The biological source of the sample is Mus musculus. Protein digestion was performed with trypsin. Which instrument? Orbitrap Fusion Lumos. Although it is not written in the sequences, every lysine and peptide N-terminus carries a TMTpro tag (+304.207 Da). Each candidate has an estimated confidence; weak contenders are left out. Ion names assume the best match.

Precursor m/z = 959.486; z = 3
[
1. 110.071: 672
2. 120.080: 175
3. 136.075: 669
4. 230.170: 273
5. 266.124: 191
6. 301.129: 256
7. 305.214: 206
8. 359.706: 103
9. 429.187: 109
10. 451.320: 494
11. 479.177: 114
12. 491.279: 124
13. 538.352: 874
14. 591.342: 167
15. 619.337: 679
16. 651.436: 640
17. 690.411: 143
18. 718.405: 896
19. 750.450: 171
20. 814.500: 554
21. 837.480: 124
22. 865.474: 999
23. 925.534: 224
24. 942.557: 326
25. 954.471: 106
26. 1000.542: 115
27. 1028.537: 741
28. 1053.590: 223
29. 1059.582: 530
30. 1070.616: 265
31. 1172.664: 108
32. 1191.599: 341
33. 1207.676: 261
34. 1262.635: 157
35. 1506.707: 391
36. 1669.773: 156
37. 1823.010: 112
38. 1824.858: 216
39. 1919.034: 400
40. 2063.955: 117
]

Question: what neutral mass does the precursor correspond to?
A neutral mass of 2875.436 Da follows from (m/z − 1.00728) × 3.

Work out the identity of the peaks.
451.32 (y1) | 538.35 (y2) | 651.44 (y3) | 814.50 (y4) | 942.56 (y5) | 1070.62 (y6) | 1207.68 (y7) | 491.28 (b2) | 619.34 (b3) | 718.41 (b4) | 865.47 (b5) | 1028.54 (b6) | 1191.60 (b7) | 1262.64 (b8) | 1506.71 (b10) | 1669.77 (b11) | 925.53 (y5-NH3) | 1053.59 (y6-NH3) | 591.34 (a3) | 690.41 (a4) | 837.48 (a5) | 1000.54 (a6) | 266.12 (internal HQ) | 301.13 (internal YH) | 429.19 (internal YHQ) | 479.18 (internal YAED) | 110.07 (Imm-H) | 120.08 (Imm-F) | 136.08 (Imm-Y) | 305.21 (tag ion)

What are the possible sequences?
EGQVFYYAEDYHQQYLSK
Posterior probability: 99%
Alternatives: none close